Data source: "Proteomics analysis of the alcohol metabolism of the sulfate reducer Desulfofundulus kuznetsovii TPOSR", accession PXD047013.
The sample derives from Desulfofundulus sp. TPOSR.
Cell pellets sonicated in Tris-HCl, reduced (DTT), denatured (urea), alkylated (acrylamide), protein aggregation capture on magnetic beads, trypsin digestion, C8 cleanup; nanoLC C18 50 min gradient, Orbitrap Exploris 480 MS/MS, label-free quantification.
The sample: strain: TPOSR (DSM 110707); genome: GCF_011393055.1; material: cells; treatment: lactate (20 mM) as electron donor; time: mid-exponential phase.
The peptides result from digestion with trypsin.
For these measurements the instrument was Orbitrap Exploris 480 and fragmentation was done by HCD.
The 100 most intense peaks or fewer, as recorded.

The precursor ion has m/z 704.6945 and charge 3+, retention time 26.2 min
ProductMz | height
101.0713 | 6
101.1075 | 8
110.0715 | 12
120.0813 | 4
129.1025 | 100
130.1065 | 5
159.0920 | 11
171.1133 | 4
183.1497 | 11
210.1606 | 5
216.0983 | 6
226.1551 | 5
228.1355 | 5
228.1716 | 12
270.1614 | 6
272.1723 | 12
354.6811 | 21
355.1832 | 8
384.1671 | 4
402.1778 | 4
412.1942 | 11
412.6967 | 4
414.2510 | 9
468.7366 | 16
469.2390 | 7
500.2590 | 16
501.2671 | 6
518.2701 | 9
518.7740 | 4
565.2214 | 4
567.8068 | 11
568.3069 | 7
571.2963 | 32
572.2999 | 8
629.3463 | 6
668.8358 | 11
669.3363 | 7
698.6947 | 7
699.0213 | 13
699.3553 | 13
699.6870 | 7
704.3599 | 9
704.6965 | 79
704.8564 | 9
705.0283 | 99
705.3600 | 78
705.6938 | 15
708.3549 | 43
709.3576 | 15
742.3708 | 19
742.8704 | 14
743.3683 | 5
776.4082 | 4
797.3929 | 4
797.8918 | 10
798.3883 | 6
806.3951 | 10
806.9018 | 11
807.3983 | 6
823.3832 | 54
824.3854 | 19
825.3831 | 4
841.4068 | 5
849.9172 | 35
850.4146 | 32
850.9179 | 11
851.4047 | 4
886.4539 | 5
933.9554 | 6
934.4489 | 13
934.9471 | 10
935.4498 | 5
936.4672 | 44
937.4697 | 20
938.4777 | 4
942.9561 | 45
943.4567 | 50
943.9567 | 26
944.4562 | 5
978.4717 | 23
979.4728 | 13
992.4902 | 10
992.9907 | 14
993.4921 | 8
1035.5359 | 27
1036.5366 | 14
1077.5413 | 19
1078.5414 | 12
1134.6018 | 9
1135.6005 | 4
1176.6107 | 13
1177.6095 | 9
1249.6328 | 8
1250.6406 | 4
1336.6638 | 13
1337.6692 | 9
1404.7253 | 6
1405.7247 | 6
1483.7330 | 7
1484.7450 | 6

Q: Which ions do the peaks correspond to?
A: 705.0283 (precursor+++ iso1) | 704.6965 (precursor+++) | 705.3600 (precursor+++ iso2) | 823.3832 (y7) | 943.4567 (y16++ iso1) | 942.9561 (y16++) | 936.4672 (y8) | 708.3549 (y6) | 849.9172 (y15++) | 571.2963 (y5) | 850.4146 (y15++ iso1) | 1035.5359 (y9) | 943.9567 (y16++ iso2) | 978.4717 (b8) | 354.6811 (y6++) | 937.4697 (y8 iso1) | 1077.5413 (b9) | 742.3708 (y13++) | 824.3854 (y7 iso1) | 500.2590 (y4) | 468.7366 (y8++) | 705.6938 (precursor+++ iso3) | 709.3576 (y6 iso1) | 742.8704 (y13++ iso1) | 992.9907 (y17++ iso1) | 1036.5366 (y9 iso1) | 1176.6107 (b10) | 1336.6638 (y12) | 979.4728 (b8 iso1) | 699.3553 (precursor-NH3+++ iso1) | 934.4489 (y16-NH3++) | 699.0213 (precursor-NH3+++) | 1078.5414 (b9 iso1) | 110.0715 (Imm-H) | 228.1716 (b2) | 272.1723 (y2) | 850.9179 (y15++ iso2) | 668.8358 (y12++) | 567.8068 (y10++) | 159.0920 (Imm-W) | 412.1942 (y7++) | 806.9018 (y14++ iso1) | 806.3951 (y14++) | 992.4902 (y17++) | 934.9471 (y16-NH3++ iso1) | 1177.6095 (b10 iso1) | 1337.6692 (y12 iso1) | 518.2701 (y9++) | 414.2510 (b3) | 1134.6018 (y10) | 572.2999 (y5 iso1) | 993.4921 (y17++ iso2) | 101.1075 (a1) | 1249.6328 (y11) | 355.1832 (y6++ iso1) | 1483.7330 (y13) | 699.6870 (precursor-NH3+++ iso2) | 698.6947 (precursor-H2O+++) | 669.3363 (y12++ iso1) | 469.2390 (y8++ iso1) | 568.3069 (y10++ iso1) | 101.0713 (Imm-Q) | 216.0983 (int(SQ)) | 1484.7450 (y13 iso1) | 501.2671 (y4 iso1) | 1405.7247 (b12 iso1) | 933.9554 (y16-H2O++) | 807.3983 (y14++ iso2) | 1404.7253 (b12) | 629.3463 (b5) | 841.4068 (y15-NH3++) | 743.3683 (y13++ iso2) | 210.1606 (b2-H2O) | 935.4498 (y16-NH3++ iso2) | 944.4562 (y16++ iso3) | 1135.6005 (y10 iso1) | 938.4777 (y8 iso2) | 797.3929 (y14-H2O++) | 1250.6406 (y11 iso1) | 412.6967 (y7++ iso1) | 402.1778 (int(WSQ)) | 825.3831 (y7 iso2) | 776.4082 (b6) | 120.0813 (Imm-F) | 518.7740 (y9++ iso1) | 384.1671 (int(WSQ-H2O))

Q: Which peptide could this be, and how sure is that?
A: KVWSQFSDVVIDHANNPR (prob. 99%)

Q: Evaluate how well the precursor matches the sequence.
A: Compared with the calculated m/z (704.6922), the error amounts to +3.2 ppm.

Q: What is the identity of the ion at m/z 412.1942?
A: m/z: 412.1942 | Ion: y7++ | Description: the last 7 residues (DHANNPR), charge 2+

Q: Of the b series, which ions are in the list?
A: b2, b3, b5, b6, b8, b9, b10 and b12.

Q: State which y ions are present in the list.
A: y2, y4, y5, y6, y7, y8, y9, y10, y11, y12, y13, y14, y15, y16 and y17.